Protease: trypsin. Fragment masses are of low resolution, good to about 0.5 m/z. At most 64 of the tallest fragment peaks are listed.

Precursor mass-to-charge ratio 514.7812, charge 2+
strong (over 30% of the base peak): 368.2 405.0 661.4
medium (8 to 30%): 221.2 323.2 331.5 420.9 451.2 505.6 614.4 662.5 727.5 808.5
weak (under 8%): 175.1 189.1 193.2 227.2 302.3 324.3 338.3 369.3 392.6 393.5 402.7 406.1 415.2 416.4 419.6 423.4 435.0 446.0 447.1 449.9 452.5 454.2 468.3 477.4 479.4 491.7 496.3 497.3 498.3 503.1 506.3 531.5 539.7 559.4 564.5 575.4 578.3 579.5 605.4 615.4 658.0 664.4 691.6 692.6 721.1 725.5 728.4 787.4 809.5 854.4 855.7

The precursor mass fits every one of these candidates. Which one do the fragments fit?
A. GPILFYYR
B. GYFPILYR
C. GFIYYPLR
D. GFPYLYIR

Answer: B

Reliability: 0.99
Peak assignments: 193.2 = a2+, 221.2 = b2+, 331.5 = y5++, 338.3 = y2+, 368.2 = b3+, 369.3 = b3+ 13C, 405.0 = y6++, 451.2 = y3+, 505.6 = parent-H2O++, 564.5 = y4+, 578.3 = b5+, 661.4 = y5+, 662.5 = y5+ 13C, 691.6 = b6+, 692.6 = b6+ 13C, 808.5 = y6+, 809.5 = y6+ 13C, 854.4 = b7+